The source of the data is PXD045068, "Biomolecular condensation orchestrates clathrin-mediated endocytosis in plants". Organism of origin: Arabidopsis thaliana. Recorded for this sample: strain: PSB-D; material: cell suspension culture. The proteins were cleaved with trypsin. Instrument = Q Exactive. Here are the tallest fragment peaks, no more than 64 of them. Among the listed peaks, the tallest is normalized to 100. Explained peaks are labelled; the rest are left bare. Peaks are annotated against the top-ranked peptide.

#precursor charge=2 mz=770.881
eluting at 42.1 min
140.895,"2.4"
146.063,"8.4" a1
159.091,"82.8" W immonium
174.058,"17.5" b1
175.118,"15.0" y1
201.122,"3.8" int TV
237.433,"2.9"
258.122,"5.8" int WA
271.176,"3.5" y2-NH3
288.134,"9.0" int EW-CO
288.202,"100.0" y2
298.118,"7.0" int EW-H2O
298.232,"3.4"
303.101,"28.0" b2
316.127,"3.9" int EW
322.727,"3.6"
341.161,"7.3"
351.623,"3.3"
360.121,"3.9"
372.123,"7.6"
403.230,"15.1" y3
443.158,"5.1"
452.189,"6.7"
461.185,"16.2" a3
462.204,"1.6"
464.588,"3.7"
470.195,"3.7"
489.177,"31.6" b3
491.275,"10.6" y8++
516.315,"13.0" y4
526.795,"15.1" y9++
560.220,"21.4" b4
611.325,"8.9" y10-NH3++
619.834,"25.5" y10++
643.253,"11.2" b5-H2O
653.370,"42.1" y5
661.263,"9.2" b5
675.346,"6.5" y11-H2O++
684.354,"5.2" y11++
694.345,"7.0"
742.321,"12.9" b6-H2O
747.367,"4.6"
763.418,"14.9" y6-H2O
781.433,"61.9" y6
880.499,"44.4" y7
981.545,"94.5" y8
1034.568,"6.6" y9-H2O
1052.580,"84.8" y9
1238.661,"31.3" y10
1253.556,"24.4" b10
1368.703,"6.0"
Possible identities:
1. [Acetyl]-MEWATVQHLDLR: confident
PTMs: acetylation on the N-terminus; Calculated monoisotopic mass: 1539.7504 Da; Matched intensity: 92%; Bonds covered: 11 of 11; Order not fixed by the main ion series: none